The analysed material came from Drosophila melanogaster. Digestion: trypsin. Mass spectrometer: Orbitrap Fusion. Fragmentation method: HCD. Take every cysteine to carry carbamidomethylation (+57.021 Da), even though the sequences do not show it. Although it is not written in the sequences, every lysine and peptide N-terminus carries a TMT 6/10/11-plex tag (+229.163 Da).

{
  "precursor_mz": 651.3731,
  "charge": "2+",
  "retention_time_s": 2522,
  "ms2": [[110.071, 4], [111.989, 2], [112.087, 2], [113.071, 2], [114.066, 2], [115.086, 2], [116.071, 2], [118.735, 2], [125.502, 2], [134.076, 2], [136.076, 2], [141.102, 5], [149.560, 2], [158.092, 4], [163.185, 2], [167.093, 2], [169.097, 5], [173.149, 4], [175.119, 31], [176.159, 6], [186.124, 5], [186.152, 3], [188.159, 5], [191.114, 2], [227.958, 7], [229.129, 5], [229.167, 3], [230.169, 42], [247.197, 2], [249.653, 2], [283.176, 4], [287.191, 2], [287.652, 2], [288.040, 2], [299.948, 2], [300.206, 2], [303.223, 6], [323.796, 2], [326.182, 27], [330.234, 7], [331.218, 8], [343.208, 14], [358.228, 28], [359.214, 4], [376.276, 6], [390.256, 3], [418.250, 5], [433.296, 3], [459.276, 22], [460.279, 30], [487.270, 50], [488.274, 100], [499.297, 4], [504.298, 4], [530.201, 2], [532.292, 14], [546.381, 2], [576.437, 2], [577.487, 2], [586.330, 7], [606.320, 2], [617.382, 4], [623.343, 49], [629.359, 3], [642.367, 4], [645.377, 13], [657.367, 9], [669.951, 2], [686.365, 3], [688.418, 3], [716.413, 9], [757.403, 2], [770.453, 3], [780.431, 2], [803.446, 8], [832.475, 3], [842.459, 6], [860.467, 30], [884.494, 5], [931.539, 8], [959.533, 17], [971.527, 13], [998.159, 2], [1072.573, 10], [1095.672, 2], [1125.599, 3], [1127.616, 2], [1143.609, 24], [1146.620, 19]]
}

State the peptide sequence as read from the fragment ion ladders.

Since the precursor at m/z 651.3731 has charge 2+, its neutral mass is 1300.732 Da.

y ions, from the C-terminus, starting at water plus a proton (19.018):
y1 175.119: +156.101 = R
y3 343.208: +168.089 = possibly A + P (order not shown)
y(n) 499.297: +156.089 = possibly R, or G + V (order not shown)
y(n) 586.330: +87.033 = S
y(n) 657.367: +71.037 = A
y(n) 770.453: +113.086 = L/I
y(n) 884.494: +114.041 = N
y(n) 971.527: +87.033 = S
Delta (MH+ - last y): 330.21 = T with the terminal +229.16

Reading the b ions from the N-terminus, with a proton (1.007) as the start:
b1 331.218: +330.211 = T with the terminal +229.16
b2 418.250: +87.032 = S
b3 532.292: +114.042 = N
b4 645.377: +113.085 = L/I
b5 716.413: +71.036 = A
b6 803.446: +87.033 = S
b7 860.467: +57.021 = G
b8 959.533: +99.066 = V
b10 1127.616: +168.083 = possibly A + P (order not shown)
From the end of the b ladder to the whole peptide (MH+, less water): 156.11 = R

What the steps support is TSNLASGV[168.083 Da]R; they leave the rest open. Any L could be I.

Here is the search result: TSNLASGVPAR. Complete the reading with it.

168.083 = PA (calculated 168.090)
Total: 1300.730 Da calculated, 1300.732 Da from the precursor.

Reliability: 99%
What each peak is:
mz,ion
175.119,y1
343.208,y3
499.297,y5
586.330,y6
657.367,y7
770.453,y8
884.494,y9
971.527,y10
331.218,b1
418.250,b2
532.292,b3
645.377,b4
716.413,b5
803.446,b6
860.467,b7
959.533,b8
1127.616,b10
158.092,y1-NH3
229.129,y2-NH3
326.182,y3-NH3
842.459,b7-H2O
303.223,a1
390.256,a2
504.298,a3
617.382,a4
688.418,a5
832.475,a7
931.539,a8
642.367,precursor-H2O 2+
112.087,Imm-R-NH3
230.169,cleaved tag